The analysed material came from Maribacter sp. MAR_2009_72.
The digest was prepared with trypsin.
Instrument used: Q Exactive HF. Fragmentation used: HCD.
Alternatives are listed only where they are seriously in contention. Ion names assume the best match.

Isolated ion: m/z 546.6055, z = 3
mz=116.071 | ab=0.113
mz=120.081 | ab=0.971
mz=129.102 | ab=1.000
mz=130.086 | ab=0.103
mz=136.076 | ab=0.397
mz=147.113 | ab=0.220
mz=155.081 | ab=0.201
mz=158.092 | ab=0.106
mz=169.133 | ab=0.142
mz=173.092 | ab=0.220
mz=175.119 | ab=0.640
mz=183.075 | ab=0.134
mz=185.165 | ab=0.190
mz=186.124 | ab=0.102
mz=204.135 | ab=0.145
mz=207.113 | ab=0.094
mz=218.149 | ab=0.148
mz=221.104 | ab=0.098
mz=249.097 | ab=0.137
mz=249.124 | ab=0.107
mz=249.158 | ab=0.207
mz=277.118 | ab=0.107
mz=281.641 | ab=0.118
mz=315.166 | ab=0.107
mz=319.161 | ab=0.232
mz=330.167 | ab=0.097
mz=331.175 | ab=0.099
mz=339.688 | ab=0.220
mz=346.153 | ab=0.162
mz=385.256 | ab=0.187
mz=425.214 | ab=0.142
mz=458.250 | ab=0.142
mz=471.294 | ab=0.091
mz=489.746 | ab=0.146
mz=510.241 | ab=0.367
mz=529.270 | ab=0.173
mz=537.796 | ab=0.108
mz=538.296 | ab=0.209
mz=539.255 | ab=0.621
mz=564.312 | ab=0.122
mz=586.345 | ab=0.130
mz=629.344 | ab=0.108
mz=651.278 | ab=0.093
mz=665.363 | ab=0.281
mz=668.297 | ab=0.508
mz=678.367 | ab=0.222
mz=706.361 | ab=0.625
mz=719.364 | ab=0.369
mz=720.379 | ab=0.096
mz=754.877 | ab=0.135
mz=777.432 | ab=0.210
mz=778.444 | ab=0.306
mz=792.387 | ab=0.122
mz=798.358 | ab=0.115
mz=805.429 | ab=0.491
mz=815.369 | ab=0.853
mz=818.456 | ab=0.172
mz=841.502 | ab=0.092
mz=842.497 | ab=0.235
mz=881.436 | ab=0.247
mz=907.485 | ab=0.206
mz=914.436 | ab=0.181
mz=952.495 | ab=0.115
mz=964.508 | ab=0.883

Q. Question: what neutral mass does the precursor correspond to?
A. In daltons, 1636.795, from (m/z − 1.00728) × 3.

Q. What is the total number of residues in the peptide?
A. 14 residues in total.

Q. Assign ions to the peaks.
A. imm(F) = 120.081; imm(Y) = 136.076; y1-NH3 = 158.092; a2 = 173.092; y1 = 175.119; b2-H2O = 183.075; internal FE-CO = 249.124; internal FE = 277.118; y3 = 425.214; b5-H2O = 510.241; y4 = 539.255; y5-NH3 = 651.278; y5 = 668.297; b7-H2O = 706.361; y12²⁺ = 719.364; y13²⁺ = 754.877; b8-H2O = 805.429; y6 = 815.369; y7 = 914.436; b9-H2O = 952.495

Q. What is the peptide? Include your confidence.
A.
  EAGNRPVVFENSYR, 99%

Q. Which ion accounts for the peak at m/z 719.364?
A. The peak at m/z 719.364 belongs to y12²⁺, i.e. the last 12 residues (GNRPVVFENSYR), charge 2+.

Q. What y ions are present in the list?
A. y1, y3, y4, y5, y6, y7, y12 and y13.

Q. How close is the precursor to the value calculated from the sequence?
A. The calculated value is m/z 546.6059, and the resulting error is -0.7 ppm.